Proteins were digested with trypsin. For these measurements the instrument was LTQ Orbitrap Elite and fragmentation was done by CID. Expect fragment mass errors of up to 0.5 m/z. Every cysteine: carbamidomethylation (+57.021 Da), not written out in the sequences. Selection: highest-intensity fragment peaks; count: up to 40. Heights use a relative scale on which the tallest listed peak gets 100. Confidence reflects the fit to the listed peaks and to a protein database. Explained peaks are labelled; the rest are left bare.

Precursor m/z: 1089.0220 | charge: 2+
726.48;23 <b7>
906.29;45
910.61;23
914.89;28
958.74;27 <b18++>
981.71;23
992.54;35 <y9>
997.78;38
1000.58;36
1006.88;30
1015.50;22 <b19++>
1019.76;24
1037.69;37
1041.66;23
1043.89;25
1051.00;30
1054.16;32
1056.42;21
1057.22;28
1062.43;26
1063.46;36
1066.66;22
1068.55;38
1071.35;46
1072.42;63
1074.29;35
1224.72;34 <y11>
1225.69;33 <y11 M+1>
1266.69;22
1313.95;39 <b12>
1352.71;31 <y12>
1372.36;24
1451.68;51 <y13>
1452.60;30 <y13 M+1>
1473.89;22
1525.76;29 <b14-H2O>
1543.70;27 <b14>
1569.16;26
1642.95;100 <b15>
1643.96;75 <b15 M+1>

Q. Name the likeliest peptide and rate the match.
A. IAGEQNIVQTMKETVGESNE (prob. 99%)

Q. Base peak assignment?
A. What appears at m/z 1642.95 is b15, namely the first 15 residues (IAGEQNIVQTMKETV), charge 1+.

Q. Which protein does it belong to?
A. Phosphate acyltransferase (plsX, P65738), residues 309 to 328.

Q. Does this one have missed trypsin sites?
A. 1 left uncut: after K12.

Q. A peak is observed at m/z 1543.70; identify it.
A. The peak at m/z 1543.70 belongs to b14, i.e. the first 14 residues (IAGEQNIVQTMKET), charge 1+.